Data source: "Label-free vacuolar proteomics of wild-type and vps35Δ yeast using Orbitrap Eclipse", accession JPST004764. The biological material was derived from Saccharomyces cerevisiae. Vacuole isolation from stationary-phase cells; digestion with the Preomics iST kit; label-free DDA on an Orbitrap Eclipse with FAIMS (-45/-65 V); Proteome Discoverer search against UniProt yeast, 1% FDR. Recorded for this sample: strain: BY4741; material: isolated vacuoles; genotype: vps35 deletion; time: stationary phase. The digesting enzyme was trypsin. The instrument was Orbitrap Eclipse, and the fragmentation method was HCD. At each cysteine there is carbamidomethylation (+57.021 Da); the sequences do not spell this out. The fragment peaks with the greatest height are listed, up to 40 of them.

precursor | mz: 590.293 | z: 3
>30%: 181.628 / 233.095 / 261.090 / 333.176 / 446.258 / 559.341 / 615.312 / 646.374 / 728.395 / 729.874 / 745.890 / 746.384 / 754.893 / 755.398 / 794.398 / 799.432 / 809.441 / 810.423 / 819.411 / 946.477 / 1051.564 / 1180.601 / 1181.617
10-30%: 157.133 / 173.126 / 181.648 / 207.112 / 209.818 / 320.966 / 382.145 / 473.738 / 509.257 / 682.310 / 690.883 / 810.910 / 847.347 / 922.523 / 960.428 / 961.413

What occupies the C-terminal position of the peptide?
That is lysine (K).

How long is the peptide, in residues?
15 residues.

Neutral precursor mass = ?
Neutral mass: 1767.857 Da; formula: (m/z − 1.00728) × 3.

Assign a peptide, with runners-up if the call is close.
MEEAKEELYSIIGEK (99%)

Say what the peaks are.
233.095 → a2
261.090 → b2
333.176 → y3
446.258 → y4
559.341 → y5
646.374 → y6
745.890 → y13-H2O 2+
746.384 → y13-NH3 2+
754.893 → y13 2+
755.398 → y13 2+ isotope
809.441 → y7
810.910 → y14-NH3 2+
819.411 → y14 2+
847.347 → b7
922.523 → y8
960.428 → b8
1051.564 → y9
1180.601 → y10